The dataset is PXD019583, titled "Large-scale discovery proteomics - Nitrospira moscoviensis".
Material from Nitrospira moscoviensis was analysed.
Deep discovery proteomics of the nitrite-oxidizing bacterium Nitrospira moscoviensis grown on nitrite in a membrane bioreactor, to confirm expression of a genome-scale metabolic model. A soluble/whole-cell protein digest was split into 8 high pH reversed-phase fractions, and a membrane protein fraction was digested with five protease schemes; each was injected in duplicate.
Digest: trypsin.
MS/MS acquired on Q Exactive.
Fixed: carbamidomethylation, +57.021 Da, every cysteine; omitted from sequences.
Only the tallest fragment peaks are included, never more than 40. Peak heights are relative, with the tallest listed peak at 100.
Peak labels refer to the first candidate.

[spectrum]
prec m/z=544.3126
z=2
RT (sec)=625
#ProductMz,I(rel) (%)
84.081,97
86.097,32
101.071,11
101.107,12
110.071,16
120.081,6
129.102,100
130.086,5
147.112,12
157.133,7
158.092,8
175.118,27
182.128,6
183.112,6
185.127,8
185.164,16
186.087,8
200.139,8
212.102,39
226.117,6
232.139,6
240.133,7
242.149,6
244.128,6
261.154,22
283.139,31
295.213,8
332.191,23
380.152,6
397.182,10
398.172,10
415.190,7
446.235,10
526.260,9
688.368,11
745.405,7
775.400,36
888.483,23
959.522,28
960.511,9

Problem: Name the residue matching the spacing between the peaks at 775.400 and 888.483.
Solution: Subtraction gives 113.083, which matches the residue mass of leucine or isoleucine (L/I) (113.084).

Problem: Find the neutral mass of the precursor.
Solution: Result 1086.611 Da; calc: (m/z − 1.00728) × 2.

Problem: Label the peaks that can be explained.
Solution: 84.081 Imm-K-17, 86.097 Imm-L/I, 101.071 Imm-Q, 101.107 a1, 158.092 y1-17, 175.118 y1, 182.128 b2-18, 183.112 b2-17, 200.139 b2, 232.139 y2, 295.213 b3-18, 688.368 y6, 775.400 y7, 888.483 y8, 959.522 y9

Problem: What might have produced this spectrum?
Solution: KAISQTNIGR
Match probability: 0.99

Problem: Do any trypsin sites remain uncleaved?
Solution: 1, located after K1.

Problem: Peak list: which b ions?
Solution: b2.

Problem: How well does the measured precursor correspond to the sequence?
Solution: The computed m/z is 544.3146; the error is therefore -3.6 ppm.

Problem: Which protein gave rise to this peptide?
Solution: ATP-binding protein (NITMOv2_0506, A0A0K2G8N2), residues 729 to 738.